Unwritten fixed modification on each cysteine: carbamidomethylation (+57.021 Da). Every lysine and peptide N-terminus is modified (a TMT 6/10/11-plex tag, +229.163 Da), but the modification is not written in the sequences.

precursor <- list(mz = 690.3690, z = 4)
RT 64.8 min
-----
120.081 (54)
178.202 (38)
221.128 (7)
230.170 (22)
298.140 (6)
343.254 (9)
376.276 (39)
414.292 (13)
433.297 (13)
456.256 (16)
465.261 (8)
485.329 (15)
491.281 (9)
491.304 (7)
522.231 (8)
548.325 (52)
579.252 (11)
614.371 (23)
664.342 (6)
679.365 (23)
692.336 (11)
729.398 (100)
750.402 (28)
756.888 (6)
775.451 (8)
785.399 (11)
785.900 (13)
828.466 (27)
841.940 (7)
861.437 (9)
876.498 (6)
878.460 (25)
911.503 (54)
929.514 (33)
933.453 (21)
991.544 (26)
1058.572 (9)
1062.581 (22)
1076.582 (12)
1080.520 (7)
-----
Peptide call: LAAEDVTFIGPDTHAIQAMGDK
Chance of being right: 0.99
Close rivals: -
Mods: only the fixed ones; Elemental formula: C116[13C]8H198N28[15N]2O38S; Monoisotopic mass: 2757.4413 Da; Mass error: +2.0 ppm; Intensity explained: 79%; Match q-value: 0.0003; Protein: Propionyl-CoA carboxylase alpha chain, mitochondrial (Pcca, Q91ZA3); Protein positions: 152-173; Residues whose order the peaks leave open: P11-H14
Peak labels: 376.276 y1, 491.304 y2, 548.325 y3, 679.365 y4, 750.402 y5, 878.460 y6, 991.544 y7, 1062.581 y8, 756.888 y12++, 785.399 y13++, 841.940 y14++, 343.254 b1, 414.292 b2, 485.329 b3, 614.371 b4, 729.398 b5, 828.466 b6, 929.514 b7, 1076.582 b8, 861.437 y6-NH3, 911.503 b7-H2O, 1058.572 b8-H2O, 522.231 int(PDTHA), 120.081 Imm-F, 230.170 whole tag, 785.900 y13++ 13C

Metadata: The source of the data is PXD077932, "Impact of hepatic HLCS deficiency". The specimen is from Mus musculus. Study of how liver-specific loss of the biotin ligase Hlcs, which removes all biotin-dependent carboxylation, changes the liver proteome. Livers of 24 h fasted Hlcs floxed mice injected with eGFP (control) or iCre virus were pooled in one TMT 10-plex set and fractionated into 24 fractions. The sample: run type: fraction series; material: liver; genotype: Hlcs floxed; time: 24 h fasted; tmt mix: eGFP-injected control and iCre-injected Hlcs liver knockout; fraction: 3. Digestion enzyme: trypsin. Which instrument and fragmentation? Orbitrap Fusion Lumos and HCD.